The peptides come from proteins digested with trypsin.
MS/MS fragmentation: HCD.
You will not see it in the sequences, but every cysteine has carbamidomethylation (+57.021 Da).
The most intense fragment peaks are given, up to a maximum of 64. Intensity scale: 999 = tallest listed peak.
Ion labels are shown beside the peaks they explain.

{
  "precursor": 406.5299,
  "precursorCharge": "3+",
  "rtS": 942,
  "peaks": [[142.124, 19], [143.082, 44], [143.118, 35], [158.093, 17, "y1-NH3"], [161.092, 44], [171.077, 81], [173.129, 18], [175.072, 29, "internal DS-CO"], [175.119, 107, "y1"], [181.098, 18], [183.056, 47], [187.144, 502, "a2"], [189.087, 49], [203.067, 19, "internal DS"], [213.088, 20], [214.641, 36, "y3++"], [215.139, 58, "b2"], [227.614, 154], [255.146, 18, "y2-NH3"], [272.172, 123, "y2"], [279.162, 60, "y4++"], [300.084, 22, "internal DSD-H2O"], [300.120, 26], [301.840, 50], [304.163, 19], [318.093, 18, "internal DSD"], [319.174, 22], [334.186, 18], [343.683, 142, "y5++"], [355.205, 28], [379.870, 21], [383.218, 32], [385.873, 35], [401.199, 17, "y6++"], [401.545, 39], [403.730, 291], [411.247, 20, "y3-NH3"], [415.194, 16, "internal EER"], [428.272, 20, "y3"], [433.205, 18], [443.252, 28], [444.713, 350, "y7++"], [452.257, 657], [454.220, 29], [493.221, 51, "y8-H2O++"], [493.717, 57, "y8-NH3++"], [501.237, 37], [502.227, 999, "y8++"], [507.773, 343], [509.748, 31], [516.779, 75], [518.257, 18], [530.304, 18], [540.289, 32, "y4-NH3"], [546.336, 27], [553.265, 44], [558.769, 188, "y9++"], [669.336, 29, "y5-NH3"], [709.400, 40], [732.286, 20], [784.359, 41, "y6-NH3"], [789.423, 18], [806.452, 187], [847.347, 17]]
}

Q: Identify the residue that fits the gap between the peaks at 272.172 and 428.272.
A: The peaks are 156.100 apart, matching arginine (R) with residue mass 156.101.

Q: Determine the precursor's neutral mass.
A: In daltons, 1216.568, from (m/z − 1.00728) × 3.

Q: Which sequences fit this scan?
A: TLDSDEERPR, probability 99%

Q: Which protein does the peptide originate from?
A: HIRA-interacting protein 3 (HIRIP3, Q9BW71), residues 527 to 536.

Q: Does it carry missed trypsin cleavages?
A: None.

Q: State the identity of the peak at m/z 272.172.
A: Identity of m/z 272.172: y2 - the last 2 residues (PR), charge 1+.

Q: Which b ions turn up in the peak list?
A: b2.